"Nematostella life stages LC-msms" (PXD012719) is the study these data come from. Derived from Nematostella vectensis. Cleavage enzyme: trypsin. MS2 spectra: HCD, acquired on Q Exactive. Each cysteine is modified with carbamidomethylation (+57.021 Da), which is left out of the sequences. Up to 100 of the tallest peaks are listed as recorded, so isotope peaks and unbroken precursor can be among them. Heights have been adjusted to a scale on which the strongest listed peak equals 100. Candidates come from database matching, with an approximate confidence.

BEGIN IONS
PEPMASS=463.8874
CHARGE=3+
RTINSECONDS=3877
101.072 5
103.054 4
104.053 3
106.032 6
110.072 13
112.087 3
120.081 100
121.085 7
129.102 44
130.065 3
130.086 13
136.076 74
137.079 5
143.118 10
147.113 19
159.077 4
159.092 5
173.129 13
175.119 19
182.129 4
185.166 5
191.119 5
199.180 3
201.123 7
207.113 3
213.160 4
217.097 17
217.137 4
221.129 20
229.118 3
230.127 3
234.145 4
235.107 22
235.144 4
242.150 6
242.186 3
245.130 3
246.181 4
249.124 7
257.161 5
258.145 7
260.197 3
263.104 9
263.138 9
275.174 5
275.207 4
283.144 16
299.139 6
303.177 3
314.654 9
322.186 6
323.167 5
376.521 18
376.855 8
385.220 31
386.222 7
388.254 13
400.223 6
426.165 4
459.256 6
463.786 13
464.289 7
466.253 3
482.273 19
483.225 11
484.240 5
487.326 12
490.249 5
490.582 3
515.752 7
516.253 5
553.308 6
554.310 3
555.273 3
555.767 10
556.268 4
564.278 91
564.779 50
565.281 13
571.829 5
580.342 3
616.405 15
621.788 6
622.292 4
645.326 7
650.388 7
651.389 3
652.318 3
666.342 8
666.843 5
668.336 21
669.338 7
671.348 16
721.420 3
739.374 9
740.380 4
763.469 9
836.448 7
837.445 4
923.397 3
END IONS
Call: FDPNRDWHFR
Est. probability: 0.99
Mods: none; Molecular formula: C64H84N20O16; Theoretical neutral mass: 1388.6374 Da; Precursor mass error: +2.1 ppm; Intensity explained: 39%; Bonds covered: 7 of 9; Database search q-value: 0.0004; Neutral mass: 1388.640 Da; Residues the ladder does not order: N4-D6
Fragment annotation: Imm-H = 110.072, Imm-R-17 = 112.087, Imm-F = 120.081, Imm-F M+1 = 121.085, Imm-W = 159.092, y_1 = 175.119, y_3^2 = 230.127, a_2 = 235.107, b_2 = 263.104, y_4-17^2 = 314.654, y_2 = 322.186, y_4^2 = 323.167, y_8^3 = 376.521, y_8^3 M+1 = 376.855, y_7^2 = 515.752, y_7^2 M+1 = 516.253, y_8-18^2 = 555.273, y_8-17^2 = 555.767, y_8-17^2 M+1 = 556.268, y_8^2 = 564.278, y_8^2 M+1 = 564.779, y_8^2 M+2 = 565.281, y_9^2 = 621.788, y_9^2 M+1 = 622.292, y_4 = 645.326